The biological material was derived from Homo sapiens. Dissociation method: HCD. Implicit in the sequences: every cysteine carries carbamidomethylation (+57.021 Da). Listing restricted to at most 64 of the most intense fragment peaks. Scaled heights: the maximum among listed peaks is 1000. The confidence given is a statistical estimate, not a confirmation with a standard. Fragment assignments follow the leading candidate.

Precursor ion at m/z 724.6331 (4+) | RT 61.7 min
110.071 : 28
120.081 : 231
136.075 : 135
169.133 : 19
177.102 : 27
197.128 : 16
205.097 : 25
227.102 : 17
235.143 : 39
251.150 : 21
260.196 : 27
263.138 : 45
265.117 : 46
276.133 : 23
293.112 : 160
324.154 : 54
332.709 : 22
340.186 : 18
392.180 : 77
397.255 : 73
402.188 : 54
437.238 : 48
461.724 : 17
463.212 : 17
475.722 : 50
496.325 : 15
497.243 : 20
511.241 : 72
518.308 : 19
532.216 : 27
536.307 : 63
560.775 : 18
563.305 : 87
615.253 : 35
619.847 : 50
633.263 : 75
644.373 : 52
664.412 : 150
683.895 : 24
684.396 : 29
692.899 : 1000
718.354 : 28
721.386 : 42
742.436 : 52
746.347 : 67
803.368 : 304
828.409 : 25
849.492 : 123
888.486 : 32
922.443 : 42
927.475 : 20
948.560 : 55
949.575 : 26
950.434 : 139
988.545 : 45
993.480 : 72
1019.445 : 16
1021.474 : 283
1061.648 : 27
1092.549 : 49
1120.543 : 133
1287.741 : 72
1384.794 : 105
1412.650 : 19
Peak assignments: Imm-H at 110.071, Imm-F at 120.081, Imm-Y at 136.075, internal VP-CO at 169.133, internal GF-CO at 177.102, internal VP at 197.128, internal GF at 205.097, internal PE at 227.102, internal VY-CO at 235.143, internal HL at 251.150, y2 at 260.196, internal VY at 263.138, internal YE-CO at 265.117, internal GFA at 276.133, internal YE at 293.112, internal PPE at 324.154, y6++ at 332.709, internal PEL at 340.186, internal VYE at 392.180, y3 at 397.255, b7++ at 402.188, internal PPEL at 437.238, b8++ at 475.722, y4 at 496.325, b9++ at 511.241, internal PAVHL at 518.308, b4 at 532.216, internal PPELV at 536.307, b10++ at 560.775, b5-H2O at 615.253, b5 at 633.263, y12++ at 644.373, y6 at 664.412, y13-H2O++ at 683.895, y13-H2O++ isotope at 684.396, y13++ at 692.899, a6 at 718.354, y14++ at 742.436, b6 at 746.347, b7 at 803.368, y8 at 849.492, y16++ at 888.486, a8 at 922.443, y9 at 948.560, b8 at 950.434, a9 at 993.480, b9 at 1021.474, y10 at 1061.648, a10 at 1092.549, b10 at 1120.543, y12 at 1287.741, y13 at 1384.794, b12 at 1412.650
Best candidate: RDMETIGFAVYEVPPELVGQPAVHLK (99%)
Modified residues: none | Error: +1.1 ppm | Intensity explained: 92% | Bonds covered: 17 of 25 | From protein: Calpain-1 catalytic subunit (CAPN1, P07384) | Protein positions: 436-461 | Species: Homo sapiens | Order not shown by the fragments: R1-E4, Y11-E12, P15-E16, G19-Q20, P21-A22, L25-K26